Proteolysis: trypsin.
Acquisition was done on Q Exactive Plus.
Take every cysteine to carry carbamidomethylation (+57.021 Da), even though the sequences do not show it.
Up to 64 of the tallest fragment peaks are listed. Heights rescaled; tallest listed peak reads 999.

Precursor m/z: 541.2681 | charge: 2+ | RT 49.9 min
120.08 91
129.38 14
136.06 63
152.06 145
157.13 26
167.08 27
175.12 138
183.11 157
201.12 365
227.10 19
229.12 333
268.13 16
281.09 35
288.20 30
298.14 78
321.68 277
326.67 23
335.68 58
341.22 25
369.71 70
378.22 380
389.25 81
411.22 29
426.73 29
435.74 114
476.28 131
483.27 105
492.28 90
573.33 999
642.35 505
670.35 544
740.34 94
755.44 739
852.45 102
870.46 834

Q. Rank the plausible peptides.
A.
#1 IDIS[Phospho]PSTLR	0.99

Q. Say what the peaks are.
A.
  175.12 y1 +R
  288.20 y2 +L
  389.25 y3 +T
  476.28 y4 +S
  573.33 y5 +P
  740.34 y6 +S[Phospho]
  229.12 b2 +ID
  642.35 y6-H3PO4
  321.68 y6-H3PO4++
  755.44 y7-H3PO4
  378.22 y7-H3PO4++
  870.46 y8-H3PO4
  435.74 y8-H3PO4++
  411.22 b4-H3PO4
  201.12 a2
  492.28 p-H3PO4++
  281.09 int IS[Phospho]

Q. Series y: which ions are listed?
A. y1, y2, y3, y4, y5 and y6.

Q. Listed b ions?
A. b2.